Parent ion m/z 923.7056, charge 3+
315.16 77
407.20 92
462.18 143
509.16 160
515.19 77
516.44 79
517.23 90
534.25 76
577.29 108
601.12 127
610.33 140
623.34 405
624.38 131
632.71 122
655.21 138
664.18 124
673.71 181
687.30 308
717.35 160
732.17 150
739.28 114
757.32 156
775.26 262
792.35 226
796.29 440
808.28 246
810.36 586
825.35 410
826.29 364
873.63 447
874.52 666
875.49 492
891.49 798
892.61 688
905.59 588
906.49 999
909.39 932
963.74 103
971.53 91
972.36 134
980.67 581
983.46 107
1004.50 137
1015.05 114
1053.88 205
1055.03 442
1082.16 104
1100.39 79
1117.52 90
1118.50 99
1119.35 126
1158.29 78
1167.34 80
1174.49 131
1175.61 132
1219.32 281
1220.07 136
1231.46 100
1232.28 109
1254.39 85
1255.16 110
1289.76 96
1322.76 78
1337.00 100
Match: SSSASNEFVPNTSDNNNN[Deamidated]SN[Deamidated]NHNM[Oxidation]R
Confidence: speculative, 15%
Also possible: SSSASNEFVPNTSDN[Deamidated]NNNSN[Deamidated]NHNM[Oxidation]R (speculative, 10%); SSSASNEFVPNTSDNN[Deamidated]NNSN[Deamidated]NHNM[Oxidation]R (speculative, 10%); SSSASNEFVPNTSDN[Deamidated]NNN[Deamidated]SNNHNM[Oxidation]R (speculative, 5%)
Explained peaks for the first candidate:
- b4-H2O, 315.16
- b6-NH3 or y13^3, 517.23
- b6, 534.25
- b13^2, 655.21
- y11^2, 673.71
- y5, 687.30
- y13^2, 775.26
- b8-H2O, 792.35
- b8, 810.36
- y14^2, 825.35
- b17-H2O^2, 874.52
- b9, 909.39
- y17-H2O^2, 971.53
- y17^2, 980.67
- y8, 1004.50
- y18^2, 1053.88
- y9-H2O, 1100.39
- y9 or y19^2, 1118.50
- b22-H2O^2, 1158.29
- y20^2, 1175.61
- y21^2, 1219.32
- y10, 1232.28
- y22^2, 1254.39

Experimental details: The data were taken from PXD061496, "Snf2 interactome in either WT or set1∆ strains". Sample species: Saccharomyces cerevisiae. Experimental condition: material: Snf2-GFP affinity purification; extract: GFP nanobody pull-down, in-gel trypsin digest. Protease used: trypsin. The peptides were measured on Orbitrap Fusion. The fragment scans are low resolution (about ±0.5 m/z).